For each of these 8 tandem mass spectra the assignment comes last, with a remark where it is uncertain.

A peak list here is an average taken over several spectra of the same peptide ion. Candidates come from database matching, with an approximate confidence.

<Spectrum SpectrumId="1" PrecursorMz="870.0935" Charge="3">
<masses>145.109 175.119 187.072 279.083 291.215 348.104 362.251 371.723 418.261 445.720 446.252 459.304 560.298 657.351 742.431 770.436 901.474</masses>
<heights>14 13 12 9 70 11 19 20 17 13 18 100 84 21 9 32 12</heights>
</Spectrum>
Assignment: [iTRAQ4plex]-MGINPIMM[Oxidation]SAGELESGNAGEPAK[iTRAQ4plex] (high, 85%) / none of these (very low, 15%)
Explained intensity: 88% | Protein's organism: Arabidopsis thaliana
Peak annotations: 291.215 is y1 | 362.251 is y2 | 459.304 is y3 | 446.252 is b3 | 560.298 is b4 | 657.351 is b5 | 770.436 is b6 | 901.474 is b7 | 418.261 is a3 | 742.431 is a6 | 187.072 is int GE | 279.083 is int MM[Oxidation] | 145.109 is intact tag

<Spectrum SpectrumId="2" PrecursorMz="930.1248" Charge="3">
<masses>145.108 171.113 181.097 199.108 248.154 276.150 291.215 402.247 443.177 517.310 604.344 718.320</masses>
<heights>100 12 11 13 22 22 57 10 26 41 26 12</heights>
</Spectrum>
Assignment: [iTRAQ4plex]-MPTEDPTDEALK[iTRAQ4plex]EFYESPEK[iTRAQ4plex] (high, 90%)
Explained intensity: 100% | Protein's organism: Arabidopsis thaliana
Peak annotations: 291.215 is y1 | 517.310 is y3 | 604.344 is y4 | 276.150 is b1 | 718.320 is b5 | 402.247 is y2-H2O | 248.154 is a1 | 171.113 is int PT-CO | 181.097 is int PT-H2O | 199.108 is int PT | 443.177 is int PTED | 145.108 is intact tag

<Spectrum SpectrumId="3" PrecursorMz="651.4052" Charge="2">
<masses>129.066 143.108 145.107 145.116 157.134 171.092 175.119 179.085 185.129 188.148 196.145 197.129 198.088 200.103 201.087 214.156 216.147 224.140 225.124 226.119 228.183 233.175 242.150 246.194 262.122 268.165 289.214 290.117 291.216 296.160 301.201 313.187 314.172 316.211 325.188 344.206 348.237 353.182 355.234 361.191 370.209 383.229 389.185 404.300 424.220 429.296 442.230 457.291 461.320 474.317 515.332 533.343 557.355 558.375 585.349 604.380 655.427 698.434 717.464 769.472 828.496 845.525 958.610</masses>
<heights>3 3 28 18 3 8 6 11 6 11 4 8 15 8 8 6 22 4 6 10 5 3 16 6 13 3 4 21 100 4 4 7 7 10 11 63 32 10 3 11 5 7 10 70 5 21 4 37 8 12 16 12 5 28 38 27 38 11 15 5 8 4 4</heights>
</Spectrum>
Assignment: [iTRAQ4plex]-AQLQLAEIK[iTRAQ4plex] (very high, 99%)
Explained intensity: 62%
Peak annotations: 291.216 is y1 | 404.300 is y2 | 533.343 is y3 | 604.380 is y4 | 717.464 is y5 | 845.525 is y6 | 958.610 is y7 | 216.147 is b1 | 344.206 is b2 | 457.291 is b3 | 585.349 is b4 | 698.434 is b5 | 769.472 is b6 | 515.332 is y3-H2O | 828.496 is y6-NH3 | 316.211 is a2 | 429.296 is a3 | 557.355 is a4 | 157.134 is int LA-CO | 185.129 is int LA | 201.087 is int AE | 214.156 is int QL-CO | 242.150 is int QL | 296.160 is int LAE-H2O | 313.187 is int QLA | 314.172 is int LAE | 355.234 is int LQL | 370.209 is int QLQ | 442.230 is int QLAE | 145.107 is intact tag

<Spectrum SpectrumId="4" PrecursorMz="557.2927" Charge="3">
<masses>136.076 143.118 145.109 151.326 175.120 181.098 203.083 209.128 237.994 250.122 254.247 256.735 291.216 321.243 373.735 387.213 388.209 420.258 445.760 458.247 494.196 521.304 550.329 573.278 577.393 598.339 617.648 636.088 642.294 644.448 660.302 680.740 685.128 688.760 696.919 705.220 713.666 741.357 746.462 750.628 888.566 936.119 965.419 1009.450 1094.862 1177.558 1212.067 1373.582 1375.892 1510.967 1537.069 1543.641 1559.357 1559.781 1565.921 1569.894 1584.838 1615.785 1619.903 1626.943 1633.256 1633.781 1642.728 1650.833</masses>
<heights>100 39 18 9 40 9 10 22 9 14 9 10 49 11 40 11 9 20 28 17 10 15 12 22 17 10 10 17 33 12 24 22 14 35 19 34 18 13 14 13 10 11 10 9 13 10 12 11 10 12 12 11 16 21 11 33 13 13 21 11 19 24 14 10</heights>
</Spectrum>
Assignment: [iTRAQ4plex]-NQADSVVYQTEK[iTRAQ4plex] (very high, 99%)
Explained intensity: 28%
Peak annotations: 291.216 is y1 | 420.258 is y2 | 521.304 is y3 | 387.213 is b2 | 458.247 is b3 | 573.278 is b4 | 660.302 is b5 | 642.294 is b5-H2O | 741.357 is b6-H2O | 136.076 is imm(Y) | 145.109 is intact tag

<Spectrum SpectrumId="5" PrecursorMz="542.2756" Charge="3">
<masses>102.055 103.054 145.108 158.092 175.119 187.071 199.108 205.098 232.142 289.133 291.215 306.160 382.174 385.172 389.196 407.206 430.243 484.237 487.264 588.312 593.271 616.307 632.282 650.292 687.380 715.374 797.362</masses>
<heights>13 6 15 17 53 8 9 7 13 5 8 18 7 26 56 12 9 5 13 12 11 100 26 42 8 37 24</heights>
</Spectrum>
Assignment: [iTRAQ4plex]-SPTGEVIFGGETMR (very high, 99%)
Explained intensity: 96% | Protein's organism: Arabidopsis thaliana
Peak annotations: 175.119 is y1 | 306.160 is y2 | 407.206 is y3 | 593.271 is y5 | 650.292 is y6 | 797.362 is y7 | 232.142 is b1 | 430.243 is b3 | 487.264 is b4 | 616.307 is b5 | 715.374 is b6 | 158.092 is y1-NH3 | 289.133 is y2-NH3 | 389.196 is y3-H2O | 632.282 is y6-H2O | 588.312 is a5 | 687.380 is a6 | 187.071 is int GE | 199.108 is int PT | 205.098 is int FG | 385.172 is int PTGE | 484.237 is int PTGEV | 102.055 is imm(E) | 145.108 is intact tag

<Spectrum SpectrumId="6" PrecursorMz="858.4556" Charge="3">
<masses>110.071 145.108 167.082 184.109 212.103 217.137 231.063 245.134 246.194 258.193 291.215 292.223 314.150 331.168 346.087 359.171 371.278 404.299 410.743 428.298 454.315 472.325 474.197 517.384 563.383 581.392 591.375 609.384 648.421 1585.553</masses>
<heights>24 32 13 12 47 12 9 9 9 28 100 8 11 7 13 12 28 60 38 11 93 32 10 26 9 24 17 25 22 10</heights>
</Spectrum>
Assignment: [iTRAQ4plex]-IITHPNFN[Deamidated]GN[Deamidated]TLDNDIMLIK[iTRAQ4plex] (low, 45%) / [iTRAQ4plex]-IITHPNFN[Deamidated]GNTLDN[Deamidated]DIMLIK[iTRAQ4plex] (very low, 30%) / [iTRAQ4plex]-IITHPNFNGN[Deamidated]TLDN[Deamidated]DIMLIK[iTRAQ4plex] (very low, 5%) / none of these (very low, 20%)
Peak annotations, assuming the first: 291.215 is y1 | 404.299 is y2 | 517.384 is y3 | 648.421 is y4 | 258.193 is b1 | 371.278 is b2 | 472.325 is b3 | 609.384 is b4 | 410.743 is b6 2+ | 454.315 is b3-H2O | 591.375 is b4-H2O | 581.392 is a4 | 184.109 is int PN-CO | 212.103 is int PN | 217.137 is int IM-CO | 245.134 is int IM | 359.171 is int PNF | 474.197 is int PNFN[Deamidated] | 110.071 is imm(H) | 145.108 is intact tag | 292.223 is y1 iso1

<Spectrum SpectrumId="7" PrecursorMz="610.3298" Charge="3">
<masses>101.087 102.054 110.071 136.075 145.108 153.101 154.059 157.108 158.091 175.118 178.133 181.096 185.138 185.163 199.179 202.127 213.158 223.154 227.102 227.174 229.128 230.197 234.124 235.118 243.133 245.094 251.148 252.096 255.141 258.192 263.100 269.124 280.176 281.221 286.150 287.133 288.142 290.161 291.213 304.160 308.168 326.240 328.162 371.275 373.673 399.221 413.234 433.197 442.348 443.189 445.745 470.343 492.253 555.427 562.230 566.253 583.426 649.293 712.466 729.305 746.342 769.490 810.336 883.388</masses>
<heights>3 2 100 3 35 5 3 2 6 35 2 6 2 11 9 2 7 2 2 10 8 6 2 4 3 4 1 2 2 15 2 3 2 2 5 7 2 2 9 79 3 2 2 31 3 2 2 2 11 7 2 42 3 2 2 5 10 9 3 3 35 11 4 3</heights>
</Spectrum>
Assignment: [iTRAQ4plex]-ILVIEGLHPM[Oxidation]FDER (very high, 99%)
Explained intensity: 83% | Protein's organism: Arabidopsis thaliana
Peak annotations: 175.118 is y1 | 304.160 is y2 | 566.253 is y4 | 810.336 is y6 | 258.192 is b1 | 371.275 is b2 | 470.343 is b3 | 583.426 is b4 | 712.466 is b5 | 769.490 is b6 | 157.108 is y1-H2O | 158.091 is y1-NH3 | 286.150 is y2-H2O | 287.133 is y2-NH3 | 649.293 is y5-CH4SO | 746.342 is y6-CH4SO | 883.388 is y7-CH4SO | 230.197 is a1 | 442.348 is a3 | 555.427 is a4 | 185.163 is int LV-CO | 213.158 is int LV | 223.154 is int LH-CO | 235.118 is int HP | 243.133 is int IE | 245.094 is int PM[Oxidation] | 251.148 is int LH | 263.100 is int FD | 308.168 is int GLH | 326.240 is int LVI | 399.221 is int VIEG | 413.234 is int IEGL | 102.054 is imm(E) | 110.071 is imm(H) | 145.108 is intact tag | 288.142 is y2-NH3 iso1

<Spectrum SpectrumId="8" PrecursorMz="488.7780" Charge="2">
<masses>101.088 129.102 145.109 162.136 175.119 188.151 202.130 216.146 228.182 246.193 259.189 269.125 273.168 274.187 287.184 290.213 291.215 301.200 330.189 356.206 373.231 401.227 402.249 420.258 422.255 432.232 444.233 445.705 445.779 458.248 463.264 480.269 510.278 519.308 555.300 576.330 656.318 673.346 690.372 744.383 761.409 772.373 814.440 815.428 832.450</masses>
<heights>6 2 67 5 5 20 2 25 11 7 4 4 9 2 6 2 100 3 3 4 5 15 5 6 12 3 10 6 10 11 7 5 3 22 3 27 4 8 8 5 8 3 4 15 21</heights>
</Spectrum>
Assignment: [iTRAQ4plex]-AANGPMK[iTRAQ4plex] (very high, 99%)
Explained intensity: 70% | Protein's organism: Arabidopsis thaliana
Peak annotations: 291.215 is y1 | 422.255 is y2 | 519.308 is y3 | 576.330 is y4 | 690.372 is y5 | 761.409 is y6 | 216.146 is b1 | 287.184 is b2 | 401.227 is b3 | 458.248 is b4 | 555.300 is b5 | 274.187 is y1-NH3 | 673.346 is y5-NH3 | 744.383 is y6-NH3 | 188.151 is a1 | 259.189 is a2 | 373.231 is a3 | 480.269 is precursor-NH3 2+ | 269.125 is int NGP | 145.109 is intact tag

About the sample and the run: Taxonomy: Arabidopsis thaliana. Fragmentation mode: HCD.